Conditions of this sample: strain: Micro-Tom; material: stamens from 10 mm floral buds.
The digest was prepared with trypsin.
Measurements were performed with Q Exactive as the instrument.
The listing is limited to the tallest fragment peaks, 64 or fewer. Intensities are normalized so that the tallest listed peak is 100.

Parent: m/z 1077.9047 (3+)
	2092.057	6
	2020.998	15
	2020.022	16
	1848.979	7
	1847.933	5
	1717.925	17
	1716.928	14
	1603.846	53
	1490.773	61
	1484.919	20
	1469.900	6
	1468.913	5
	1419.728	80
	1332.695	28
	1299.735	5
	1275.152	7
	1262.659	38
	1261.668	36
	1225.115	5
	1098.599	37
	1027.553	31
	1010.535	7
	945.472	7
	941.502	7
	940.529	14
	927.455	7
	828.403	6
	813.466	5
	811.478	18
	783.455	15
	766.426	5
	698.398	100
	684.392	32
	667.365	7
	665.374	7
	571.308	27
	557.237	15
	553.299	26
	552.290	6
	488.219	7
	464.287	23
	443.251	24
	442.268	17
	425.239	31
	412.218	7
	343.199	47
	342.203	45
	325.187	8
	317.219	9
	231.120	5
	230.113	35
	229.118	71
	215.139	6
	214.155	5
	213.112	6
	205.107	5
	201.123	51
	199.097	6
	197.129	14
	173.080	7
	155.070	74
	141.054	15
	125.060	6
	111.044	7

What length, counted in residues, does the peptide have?
31 residues long.

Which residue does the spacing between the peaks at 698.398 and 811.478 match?
The gap is 113.080, which matches leucine or isoleucine (L/I), residue mass 113.084.

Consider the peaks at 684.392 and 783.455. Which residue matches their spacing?
Here the gap is 99.063, a match for valine (V) with its residue mass of 99.068.

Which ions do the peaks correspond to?
mz,ion
317.219,y3
464.287,y4
698.398,y6
811.478,y7
940.529,y8
1027.553,y9
1098.599,y10
1261.668,y11
1332.695,y12
1419.728,y13
1490.773,y14
1603.846,y15
1716.928,y16
2020.022,y19
1225.115,y24++
229.118,b2
342.203,b3
443.251,b4
571.308,b5
684.392,b6
783.455,b7
425.239,b4-H2O
553.299,b5-H2O
667.365,b6-NH3
766.426,b7-NH3
201.123,a2
197.129,internal IT-H2O
215.139,internal IT
230.113,internal TQ
325.187,internal ITQ-H2O
343.199,internal ITQ
442.268,internal TQIV
552.290,internal PHFGL
231.120,internal TQ 13C
1717.925,y16 13C

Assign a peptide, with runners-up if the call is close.
1. DIITQIVSASIAGDMILASAYASELPHFGLK (confident)